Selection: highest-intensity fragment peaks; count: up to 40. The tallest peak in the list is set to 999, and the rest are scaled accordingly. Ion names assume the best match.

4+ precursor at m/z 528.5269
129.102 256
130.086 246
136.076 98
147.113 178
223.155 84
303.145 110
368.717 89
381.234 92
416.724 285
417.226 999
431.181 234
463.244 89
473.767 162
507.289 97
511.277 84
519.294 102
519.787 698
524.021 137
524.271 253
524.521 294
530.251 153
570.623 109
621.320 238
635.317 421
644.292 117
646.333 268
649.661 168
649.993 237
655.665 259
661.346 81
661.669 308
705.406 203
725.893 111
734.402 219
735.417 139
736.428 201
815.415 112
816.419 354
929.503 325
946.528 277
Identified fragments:
129.102 y1-H2O
130.086 y1-NH3
147.113 y1
431.181 b3
524.021 precursor-H2O(4+)
524.271 precursor-NH3(4+)
524.521 precursor-NH3(4+)+i
530.251 b4
570.623 b14(3+)
635.317 b11(2+)
644.292 b5
655.665 b17(3+)
705.406 y6
725.893 y13-NH3(2+)
734.402 y13(2+)
Peptide: RC(cam)NVNPARGPFHFRAPSK, probable
Calculated mass: 2110.0755 Da
Error: +1.4 ppm
Backbone bonds with an ion: 7 of 17
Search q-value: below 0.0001
Protein: Large ribosomal subunit protein uL13 (LOC113507777, A0A7E5X019)
Location: 63-80
Organism: Trichoplusia ni
Residues whose order the peaks leave open: R1-N3, P6-F11, F13-R14, A15-S17

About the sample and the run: Source organism: Trichoplusia ni. The sample: strain: High Five cells; material: purified recombinant human UBR4/KCMF1/CALM1 complex with copurified insect proteins; extract: HisTrap affinity and size-exclusion purification. The digest was prepared with trypsin. Fragmentation was carried out by HCD, with Orbitrap Exploris 480 as the instrument.